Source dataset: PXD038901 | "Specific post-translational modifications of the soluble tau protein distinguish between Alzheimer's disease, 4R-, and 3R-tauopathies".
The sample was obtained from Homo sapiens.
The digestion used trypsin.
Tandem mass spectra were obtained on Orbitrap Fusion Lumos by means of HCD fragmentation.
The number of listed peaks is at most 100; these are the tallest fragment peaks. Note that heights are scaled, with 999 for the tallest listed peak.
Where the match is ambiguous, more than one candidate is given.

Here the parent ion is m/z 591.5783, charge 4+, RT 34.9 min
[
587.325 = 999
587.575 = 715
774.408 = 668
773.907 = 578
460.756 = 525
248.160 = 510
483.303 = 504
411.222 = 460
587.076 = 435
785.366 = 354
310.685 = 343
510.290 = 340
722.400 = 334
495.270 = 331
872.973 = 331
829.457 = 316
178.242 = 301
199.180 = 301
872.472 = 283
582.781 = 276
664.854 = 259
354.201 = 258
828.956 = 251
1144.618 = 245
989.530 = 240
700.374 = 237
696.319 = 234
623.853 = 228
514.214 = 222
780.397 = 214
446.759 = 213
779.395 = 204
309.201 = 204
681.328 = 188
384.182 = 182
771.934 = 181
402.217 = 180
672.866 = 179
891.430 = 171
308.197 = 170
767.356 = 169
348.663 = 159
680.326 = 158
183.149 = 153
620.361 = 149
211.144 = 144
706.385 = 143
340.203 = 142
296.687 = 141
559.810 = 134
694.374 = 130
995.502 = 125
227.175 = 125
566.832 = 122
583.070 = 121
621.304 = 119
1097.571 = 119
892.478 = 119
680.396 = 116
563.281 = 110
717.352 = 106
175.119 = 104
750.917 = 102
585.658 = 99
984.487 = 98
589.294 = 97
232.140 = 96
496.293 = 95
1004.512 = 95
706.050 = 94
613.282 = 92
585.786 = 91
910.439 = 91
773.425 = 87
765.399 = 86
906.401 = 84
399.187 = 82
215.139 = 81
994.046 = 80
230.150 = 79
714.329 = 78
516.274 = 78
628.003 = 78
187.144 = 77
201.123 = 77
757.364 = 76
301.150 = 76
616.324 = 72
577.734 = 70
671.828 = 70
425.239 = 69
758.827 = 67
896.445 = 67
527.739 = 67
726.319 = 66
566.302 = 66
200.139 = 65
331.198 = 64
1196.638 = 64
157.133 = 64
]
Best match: RVVQHSNVVINLIGRDWETK
How sure: very high, 99%
PTMs: none | Chemical formula: C104H171N33O30 | Calculated monoisotopic mass: 2362.2870 Da | Error: -1.2 ppm | Share of listed intensity explained: 45% | Bonds covered: 13 of 19 | Protein: NADH dehydrogenase [ubiquinone] 1 alpha subcomplex subunit 9, mitochondrial (NDUFA9, Q16795) | Protein positions: 118-137 | Protein's organism: Homo sapiens
Ions assigned:
230.150 → y2-18
248.160 → y2
301.150 → int. SNV
310.685 → b5^2+
354.201 → b6^2+
402.217 → b7-18^2+
411.222 → b7^2+
460.756 → b8^2+
483.303 → b4
510.290 → b9^2+
563.281 → y4
566.832 → b10^2+
587.076 → prec-18^4+
587.325 → prec-17^4+
587.575 → prec-17^4+ iso1
616.324 → y10^2+
620.361 → b5
623.853 → b11^2+
672.866 → y11^2+
680.396 → b12^2+
706.050 → b18^3+
706.385 → b18^3+ iso1
722.400 → y12^2+
771.934 → y13^2+
828.956 → y14^2+
829.457 → y14^2+ iso1
872.472 → y15^2+
872.973 → y15^2+ iso1
891.430 → y7
994.046 → b17^2+
1004.512 → y8